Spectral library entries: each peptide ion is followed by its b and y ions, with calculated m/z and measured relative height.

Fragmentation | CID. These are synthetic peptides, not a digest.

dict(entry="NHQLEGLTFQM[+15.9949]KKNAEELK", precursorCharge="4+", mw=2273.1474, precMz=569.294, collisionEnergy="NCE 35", peak_list=[(195.123, 1, "y3 2+"), (247.130, 1, "b4 2+"), (252.109, 10, "b2"), (260.197, 24, "y2"), (295.163, 1, "y5 2+"), (311.651, 2, "b5 2+"), (320.522, 1, "y8 3+"), (340.162, 3, "b6 2+"), (352.185, 2, "y6 2+"), (369.534, 1, "y9 3+"), (380.168, 6, "b3"), (389.239, 3, "y3"), (396.704, 4, "b7 2+"), (412.220, 1, "y10 3+"), (416.232, 4, "y7 2+"), (447.227, 11, "b8 2+"), (461.243, 10, "y11 3+"), (480.280, 4, "y8 2+"), (481.906, 3, "b12 3+"), (493.252, 14, "b4"), (494.926, 22, "y12 3+"), (518.282, 6, "y4"), (524.605, 5, "b13 3+"), (553.797, 37, "y9 2+"), (584.791, 5, "b10 2+"), (586.298, 4, "b15 3+"), (589.319, 5, "y5"), (594.642, 6, "y15 3+"), (617.827, 17, "y10 2+"), (622.294, 13, "b5"), (629.312, 3, "b16 3+"), (632.336, 17, "y16 3+"), (658.309, 5, "b11 2+"), (679.316, 27, "b6"), (691.361, 68, "y11 2+"), (703.362, 9, "y6"), (710.021, 11, "b18 3+"), (720.709, 7, "y18 3+"), (722.356, 4, "b12 2+"), (741.885, 100, "y12 2+"), (786.404, 5, "b13 2+"), (792.400, 15, "b7"), (798.427, 7, "y13 2+"), (826.937, 39, "y14 2+"), (831.457, 2, "y7"), (891.459, 6, "y15 2+"), (893.448, 5, "b8"), (943.465, 1, "b16 2+"), (948.001, 1, "y16 2+"), (959.552, 1, "y8"), (1040.516, 1, "b9"), (1064.528, 1, "b18 2+"), (1080.560, 1, "y18 2+"), (1106.587, 1, "y9"), (1168.575, 1, "b10"), (1234.646, 1, "y10"), (1315.610, 1, "b11"), (1381.714, 1, "y11")])

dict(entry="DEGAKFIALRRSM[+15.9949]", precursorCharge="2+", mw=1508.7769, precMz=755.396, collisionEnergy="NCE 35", peak_list=[(245.077, 1, "b2"), (253.085, 1, "y2"), (302.098, 1, "b3"), (373.135, 1, "b4"), (375.208, 1, "y6 2+"), (381.195, 1, "b7 2+"), (409.186, 2, "y3"), (473.256, 1, "b9 2+"), (501.230, 1, "b5"), (505.284, 1, "y8 2+"), (551.306, 1, "b10 2+"), (565.287, 1, "y4"), (569.332, 2, "y9 2+"), (629.357, 5, "b11 2+"), (633.361, 28, "y11 2+"), (648.299, 4, "b6"), (672.873, 7, "b12 2+"), (678.372, 1, "y5"), (697.882, 100, "y12 2+"), (749.409, 1, "y6"), (761.383, 1, "b7"), (832.420, 1, "b8"), (862.493, 2, "y7"), (945.504, 2, "b9"), (1009.561, 1, "y8"), (1101.605, 3, "b10"), (1137.656, 1, "y9"), (1208.693, 1, "y10"), (1257.706, 1, "b11"), (1344.738, 1, "b12")])

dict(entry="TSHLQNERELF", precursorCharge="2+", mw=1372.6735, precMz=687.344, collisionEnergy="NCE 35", peak_list=[(279.170, 1, "y2"), (326.146, 11, "b3"), (347.182, 1, "y5 2+"), (404.203, 1, "y6 2+"), (405.691, 1, "b7 2+"), (408.213, 1, "y3"), (439.230, 8, "b4"), (468.233, 1, "y7 2+"), (483.741, 3, "b8 2+"), (524.775, 1, "y8 2+"), (548.263, 52, "b9 2+"), (564.314, 9, "y4"), (567.289, 8, "b5"), (593.304, 89, "y9 2+"), (604.805, 100, "b10 2+"), (636.820, 6, "y10 2+"), (681.331, 1, "b6"), (693.357, 2, "y5"), (807.400, 17, "y6"), (810.374, 4, "b7"), (935.458, 28, "y7"), (966.475, 3, "b8"), (1048.542, 23, "y8"), (1095.518, 3, "b9"), (1185.601, 1, "y9"), (1208.602, 1, "b10"), (1272.633, 1, "y10")])

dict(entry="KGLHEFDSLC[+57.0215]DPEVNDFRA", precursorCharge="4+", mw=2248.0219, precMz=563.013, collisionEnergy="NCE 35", peak_list=[(186.124, 1, "b2"), (197.116, 1, "y3 2+"), (238.131, 1, "b6 3+"), (246.156, 1, "y2"), (254.629, 1, "y4 2+"), (276.473, 1, "b7 3+"), (283.158, 1, "b5 2+"), (299.208, 1, "b3"), (305.484, 1, "b8 3+"), (311.651, 3, "y5 2+"), (343.178, 1, "b9 3+"), (356.692, 1, "b6 2+"), (361.185, 10, "y6 2+"), (393.224, 12, "y3"), (396.522, 1, "b10 3+"), (414.206, 1, "b7 2+"), (434.864, 3, "b11 3+"), (436.267, 2, "b4"), (467.215, 9, "b12 3+"), (474.233, 23, "y8 2+"), (508.251, 10, "y4"), (510.229, 25, "b13 3+"), (514.264, 11, "b9 2+"), (531.746, 5, "y9 2+"), (543.252, 44, "b14 3+"), (565.309, 1, "b5"), (581.267, 6, "b15 3+"), (594.279, 13, "b10 2+"), (611.761, 1, "y10 2+"), (619.609, 15, "b16 3+"), (622.294, 51, "y5"), (650.948, 2, "y16 3+"), (651.793, 56, "b11 2+"), (668.304, 1, "y11 2+"), (668.632, 1, "b17 3+"), (688.642, 1, "y17 3+"), (700.319, 4, "b12 2+"), (707.650, 2, "y18 3+"), (712.378, 1, "b6"), (720.665, 2, "b18 3+"), (721.363, 21, "y6"), (764.840, 100, "b13 2+"), (769.333, 1, "y13 2+"), (814.375, 14, "b14 2+"), (827.405, 1, "b7"), (850.405, 1, "y7"), (871.396, 1, "b15 2+"), (907.388, 1, "y15 2+"), (914.437, 1, "b8"), (947.458, 3, "y8"), (975.918, 1, "y16 2+"), (1027.521, 1, "b9"), (1062.485, 1, "y9"), (1187.551, 1, "b10"), (1302.578, 1, "b11")])

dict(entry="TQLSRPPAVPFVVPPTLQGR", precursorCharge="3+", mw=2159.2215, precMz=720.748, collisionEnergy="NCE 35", peak_list=[(230.114, 1, "b2"), (232.140, 1, "y2"), (237.145, 1, "y4 2+"), (287.669, 1, "y5 2+"), (336.195, 1, "y6 2+"), (342.195, 1, "b6 2+"), (343.198, 1, "b3"), (360.199, 1, "y3"), (384.722, 24, "y7 2+"), (426.240, 1, "b8 2+"), (430.230, 1, "b4"), (434.256, 2, "y8 2+"), (473.283, 1, "y4"), (475.775, 2, "b9 2+"), (524.301, 2, "b10 2+"), (557.324, 1, "y10 2+"), (574.331, 2, "y5"), (586.331, 2, "b5"), (597.835, 6, "b11 2+"), (605.851, 30, "y11 2+"), (647.369, 46, "b12 2+"), (655.385, 2, "y12 2+"), (671.383, 6, "y6"), (696.904, 100, "b13 2+"), (739.430, 1, "y14 2+"), (745.430, 3, "b14 2+"), (768.436, 76, "y7"), (780.436, 1, "b7"), (787.956, 2, "y15 2+"), (793.956, 6, "b15 2+"), (844.480, 1, "b16 2+"), (851.473, 1, "b8"), (866.007, 1, "y16 2+"), (867.505, 13, "y8"), (901.022, 1, "b17 2+"), (909.523, 3, "y17 2+"), (950.542, 21, "b9"), (966.065, 3, "y18 2+"), (966.573, 10, "y9"), (993.562, 1, "b19 2+"), (1047.595, 1, "b10"), (1113.641, 1, "y10"), (1194.663, 1, "b11"), (1210.694, 2, "y11"), (1293.731, 2, "b12"), (1392.800, 6, "b13"), (1477.853, 1, "y14")])

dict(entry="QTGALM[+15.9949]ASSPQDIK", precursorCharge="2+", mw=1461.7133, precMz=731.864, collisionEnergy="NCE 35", peak_list=[(230.114, 3, "b2"), (260.197, 18, "y2"), (287.135, 1, "b3"), (358.172, 6, "b4"), (375.224, 9, "y3"), (423.222, 1, "y8 2+"), (471.256, 7, "b5"), (496.740, 3, "y9 2+"), (503.282, 3, "y4"), (553.282, 14, "y10 2+"), (588.800, 2, "y11 2+"), (600.335, 78, "y5"), (617.311, 5, "y12 2+"), (618.292, 8, "b6"), (667.835, 6, "y13 2+"), (687.367, 68, "y6"), (689.329, 10, "b7"), (774.399, 67, "y7"), (776.361, 8, "b8"), (845.436, 100, "y8"), (863.393, 10, "b9"), (960.445, 1, "b10"), (992.472, 69, "y9"), (1088.504, 5, "b11"), (1105.556, 21, "y10"), (1176.593, 3, "y11"), (1203.531, 17, "b12"), (1233.614, 17, "y12"), (1316.615, 12, "b13"), (1334.662, 1, "y13")])

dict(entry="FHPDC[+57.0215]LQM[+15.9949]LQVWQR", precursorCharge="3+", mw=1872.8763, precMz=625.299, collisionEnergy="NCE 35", peak_list=[(175.119, 1, "y1"), (191.597, 1, "b3 2+"), (245.132, 1, "y3 2+"), (249.111, 1, "b4 2+"), (285.135, 13, "b2"), (294.666, 4, "y4 2+"), (303.178, 12, "y2"), (329.126, 1, "b5 2+"), (358.696, 3, "y5 2+"), (382.187, 1, "b3"), (385.668, 6, "b6 2+"), (415.238, 8, "y6 2+"), (449.697, 21, "b7 2+"), (489.257, 99, "y3"), (497.214, 3, "b4"), (523.215, 56, "b8 2+"), (552.785, 14, "y8 2+"), (579.757, 36, "b9 2+"), (588.325, 75, "y4"), (609.327, 5, "y9 2+"), (643.786, 71, "b10 2+"), (657.245, 6, "b5"), (689.342, 7, "y10 2+"), (693.321, 100, "b11 2+"), (716.384, 54, "y5"), (746.855, 1, "y11 2+"), (770.329, 12, "b6"), (786.360, 33, "b12 2+"), (795.382, 35, "y12 2+"), (829.468, 27, "y6"), (850.390, 50, "b13 2+"), (863.911, 1, "y13 2+"), (898.388, 17, "b7"), (976.503, 13, "y7"), (1045.423, 9, "b8"), (1104.562, 3, "y8"), (1158.507, 4, "b9"), (1217.646, 1, "y9"), (1286.566, 2, "b10"), (1377.677, 1, "y10"), (1385.634, 1, "b11")])

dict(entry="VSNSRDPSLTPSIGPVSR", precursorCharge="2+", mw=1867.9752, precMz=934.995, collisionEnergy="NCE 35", peak_list=[(301.151, 1, "b3"), (361.219, 1, "y3"), (388.183, 1, "b4"), (457.259, 1, "y9 2+"), (458.272, 1, "y4"), (513.801, 1, "y10 2+"), (515.294, 3, "y5"), (529.267, 1, "b10 2+"), (544.284, 5, "b5"), (557.317, 1, "y11 2+"), (577.794, 1, "b11 2+"), (605.843, 1, "y12 2+"), (621.310, 1, "b12 2+"), (628.378, 2, "y6"), (659.311, 63, "b6"), (663.357, 1, "y13 2+"), (677.852, 1, "b13 2+"), (706.362, 1, "b14 2+"), (715.410, 1, "y7"), (741.407, 1, "y14 2+"), (754.889, 1, "b15 2+"), (756.363, 1, "b7"), (784.923, 2, "y15 2+"), (804.423, 1, "b16 2+"), (812.462, 15, "y8"), (841.945, 2, "y16 2+"), (843.396, 2, "b8"), (847.939, 1, "b17 2+"), (885.461, 2, "y17 2+"), (913.510, 14, "y9"), (956.480, 3, "b9"), (1026.594, 3, "y10"), (1057.527, 6, "b10"), (1113.626, 1, "y11"), (1154.580, 1, "b11"), (1210.679, 100, "y12"), (1241.612, 2, "b12"), (1325.706, 7, "y13"), (1354.696, 4, "b13"), (1411.718, 2, "b14"), (1607.839, 1, "b16"), (1694.871, 2, "b17")])

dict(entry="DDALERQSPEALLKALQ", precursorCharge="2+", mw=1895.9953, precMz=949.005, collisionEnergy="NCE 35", peak_list=[(302.098, 1, "b3"), (331.198, 1, "y3"), (415.182, 1, "b4"), (443.274, 1, "y8 2+"), (459.293, 13, "y4"), (491.800, 1, "y9 2+"), (535.316, 1, "y10 2+"), (544.225, 1, "b5"), (571.260, 1, "b10 2+"), (572.377, 9, "y5"), (606.778, 11, "b11 2+"), (663.320, 16, "b12 2+"), (677.396, 6, "y12 2+"), (685.461, 7, "y6"), (700.326, 4, "b6"), (719.862, 13, "b13 2+"), (741.917, 2, "y13 2+"), (756.498, 9, "y7"), (783.910, 8, "b14 2+"), (798.459, 3, "y14 2+"), (819.428, 100, "b15 2+"), (828.385, 9, "b7"), (833.978, 62, "y15 2+"), (875.970, 69, "b16 2+"), (885.540, 3, "y8"), (891.491, 31, "y16 2+"), (915.417, 27, "b8"), (982.593, 9, "y9"), (1012.469, 1, "b9"), (1069.625, 3, "y10"), (1141.512, 19, "b10"), (1197.684, 1, "y11"), (1212.549, 22, "b11"), (1325.633, 43, "b12"), (1353.785, 2, "y12"), (1438.717, 61, "b13"), (1482.828, 1, "y13"), (1566.812, 8, "b14"), (1595.911, 1, "y14"), (1637.849, 1, "b15"), (1750.933, 1, "b16")])

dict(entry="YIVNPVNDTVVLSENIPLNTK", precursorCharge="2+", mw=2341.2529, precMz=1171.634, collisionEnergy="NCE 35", peak_list=[(362.203, 2, "y3"), (376.223, 1, "b3"), (475.287, 1, "y4"), (490.266, 4, "b4"), (572.340, 100, "y5"), (587.319, 1, "b5"), (614.351, 1, "y11 2+"), (685.424, 7, "y6"), (686.387, 4, "b6"), (714.409, 1, "y13 2+"), (799.467, 11, "y7"), (800.430, 6, "b7"), (915.457, 5, "b8"), (927.004, 8, "y17 2+"), (928.510, 16, "y8"), (984.026, 18, "y18 2+"), (1015.542, 61, "y9"), (1016.505, 29, "b9"), (1033.560, 3, "y19 2+"), (1090.102, 1, "y20 2+"), (1115.573, 16, "b10"), (1128.626, 51, "y10"), (1214.642, 16, "b11"), (1227.694, 52, "y11"), (1326.763, 12, "y12"), (1327.726, 22, "b12"), (1414.758, 4, "b13"), (1427.810, 11, "y13"), (1542.837, 12, "y14"), (1543.800, 9, "b14"), (1656.880, 13, "y15"), (1657.843, 15, "b15"), (1755.949, 3, "y16"), (1770.927, 59, "b16"), (1853.001, 23, "y17"), (1867.980, 1, "b17"), (1967.044, 2, "y18"), (1981.064, 2, "b18")])

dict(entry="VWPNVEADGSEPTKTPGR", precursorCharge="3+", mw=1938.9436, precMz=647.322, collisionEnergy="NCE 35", peak_list=[(232.140, 1, "y2"), (286.155, 11, "b2"), (329.193, 1, "y3"), (330.195, 1, "y6 2+"), (378.722, 1, "y7 2+"), (383.208, 1, "b3"), (430.241, 1, "y4"), (443.243, 1, "y8 2+"), (486.759, 1, "y9 2+"), (497.251, 1, "b4"), (515.270, 1, "y10 2+"), (558.336, 1, "y5"), (596.319, 1, "b5"), (608.302, 1, "y12 2+"), (659.383, 1, "y6"), (672.823, 2, "y13 2+"), (722.357, 1, "y14 2+"), (725.362, 1, "b6"), (756.436, 1, "y7"), (779.379, 1, "y15 2+"), (796.399, 1, "b7"), (827.905, 100, "y16 2+"), (854.912, 1, "b16 2+"), (883.423, 1, "b17 2+"), (885.479, 1, "y8"), (911.426, 1, "b8"), (920.945, 1, "y17 2+"), (968.447, 1, "b9"), (1029.532, 1, "y10"), (1055.479, 1, "b10"), (1184.522, 1, "b11"), (1215.596, 1, "y12"), (1382.622, 1, "b13")])

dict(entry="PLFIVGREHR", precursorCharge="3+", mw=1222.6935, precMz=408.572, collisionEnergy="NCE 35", peak_list=[(156.593, 1, "y2 2+"), (175.119, 2, "y1"), (211.144, 7, "b2"), (221.114, 1, "y3 2+"), (299.164, 1, "y4 2+"), (312.178, 4, "y2"), (327.675, 1, "y5 2+"), (358.213, 2, "b3"), (377.209, 3, "y6 2+"), (392.247, 1, "b7 2+"), (433.751, 6, "y7 2+"), (441.220, 1, "y3"), (456.769, 2, "b8 2+"), (471.297, 1, "b4"), (507.286, 100, "y8 2+"), (525.298, 1, "b9 2+"), (563.828, 16, "y9 2+"), (570.365, 1, "b5"), (597.322, 1, "y4"), (627.386, 1, "b6"), (654.343, 1, "y5"), (753.411, 1, "y6"), (783.488, 1, "b7"), (866.495, 1, "y7"), (912.530, 1, "b8")])